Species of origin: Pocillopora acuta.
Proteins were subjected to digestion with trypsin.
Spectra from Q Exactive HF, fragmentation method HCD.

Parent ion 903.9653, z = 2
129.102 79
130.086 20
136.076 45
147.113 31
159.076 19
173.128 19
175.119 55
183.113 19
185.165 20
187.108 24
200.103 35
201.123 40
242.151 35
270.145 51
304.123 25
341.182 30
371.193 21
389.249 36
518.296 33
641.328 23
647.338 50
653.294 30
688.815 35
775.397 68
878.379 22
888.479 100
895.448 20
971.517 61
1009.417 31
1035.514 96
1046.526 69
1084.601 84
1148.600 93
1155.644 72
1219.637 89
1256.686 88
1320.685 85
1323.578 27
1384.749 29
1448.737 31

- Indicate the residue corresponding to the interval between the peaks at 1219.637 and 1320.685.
  The residue matching the gap of 101.048 is threonine (T), residue mass 101.048.

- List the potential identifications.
  #1 LSSAQTALM[+15.9949]LQEETIR (prob. 0.99)

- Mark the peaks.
  159.076 is internal SA; 173.128 is a2; 175.119 is y1; 183.113 is b2-H2O; 200.103 is internal AQ; 201.123 is b2; 242.151 is internal LQ; 270.145 is b3-H2O; 341.182 is b4-H2O; 371.193 is internal LQE; 389.249 is y3; 518.296 is y4; 641.328 is b7-H2O; 647.338 is y5; 775.397 is y6; 888.479 is y7; 895.448 is prec-NH3²⁺; 971.517 is y8-CH4SO; 1035.514 is y8; 1084.601 is y9-CH4SO; 1148.600 is y9; 1155.644 is y10-CH4SO; 1219.637 is y10; 1256.686 is y11-CH4SO; 1320.685 is y11; 1384.749 is y12-CH4SO; 1448.737 is y12